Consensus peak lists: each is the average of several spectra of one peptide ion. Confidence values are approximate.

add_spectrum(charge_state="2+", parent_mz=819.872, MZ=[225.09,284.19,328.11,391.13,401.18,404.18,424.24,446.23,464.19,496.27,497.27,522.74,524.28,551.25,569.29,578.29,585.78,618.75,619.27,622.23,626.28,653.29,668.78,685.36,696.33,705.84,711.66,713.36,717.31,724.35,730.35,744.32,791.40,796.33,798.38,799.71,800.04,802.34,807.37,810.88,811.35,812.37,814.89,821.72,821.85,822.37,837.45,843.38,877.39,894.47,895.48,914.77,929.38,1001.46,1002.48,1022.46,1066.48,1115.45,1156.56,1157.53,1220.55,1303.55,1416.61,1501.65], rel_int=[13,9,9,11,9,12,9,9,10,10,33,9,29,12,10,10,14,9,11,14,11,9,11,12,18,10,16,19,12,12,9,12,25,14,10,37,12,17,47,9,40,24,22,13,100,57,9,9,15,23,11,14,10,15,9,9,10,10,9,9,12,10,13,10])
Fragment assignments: 811.35 p-NH3(2+), 524.28 b5, 796.33 y6, 551.25 y4, 404.18 y3, 464.19 y7(2+), 1115.45 y9, 1501.65 y13, 843.38 b8
Rank 1: HSISVTSMNMFNDR
Reliability: strong
PTMs: none
Order not fixed by the main ion series: S2-V5, T6-S7, N9-M10, N12-R14

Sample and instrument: The biological material was derived from Zea mays. Spectra were acquired by CID fragmentation.